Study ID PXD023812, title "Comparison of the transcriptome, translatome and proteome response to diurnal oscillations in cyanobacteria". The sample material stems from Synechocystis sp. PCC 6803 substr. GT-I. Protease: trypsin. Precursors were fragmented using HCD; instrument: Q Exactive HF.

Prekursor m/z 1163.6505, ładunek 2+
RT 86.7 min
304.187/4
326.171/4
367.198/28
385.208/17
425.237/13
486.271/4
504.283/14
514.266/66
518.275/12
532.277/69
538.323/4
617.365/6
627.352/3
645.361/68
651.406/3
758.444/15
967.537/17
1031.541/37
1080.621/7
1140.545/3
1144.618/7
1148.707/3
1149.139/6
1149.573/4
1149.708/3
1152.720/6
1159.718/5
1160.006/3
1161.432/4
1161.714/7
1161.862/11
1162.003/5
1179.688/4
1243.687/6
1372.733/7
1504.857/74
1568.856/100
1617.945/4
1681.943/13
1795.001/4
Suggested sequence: (+26)-LGSTFLLPVEVIPMALTPVM(ox)R - 40%
Peaks accounted for: 326.17 is int(PVE), 367.20 is b4-18, 385.21 is b4, 425.24 is int(PVEV), 504.28 is a5, 514.27 is b5-18, 518.28 is y4, 532.28 is b5, 538.32 is int(PVEVI), 617.37 is a6, 627.35 is b6-18, 645.36 is b6, 758.44 is b7, 967.54 is y9-64, 1031.54 is y9, 1080.62 is y10-64, 1144.62 is y10, 1179.69 is y11-64, 1243.69 is y11, 1372.73 is y12, 1504.86 is y14-64, 1568.86 is y14, 1617.95 is y15-64, 1681.94 is y15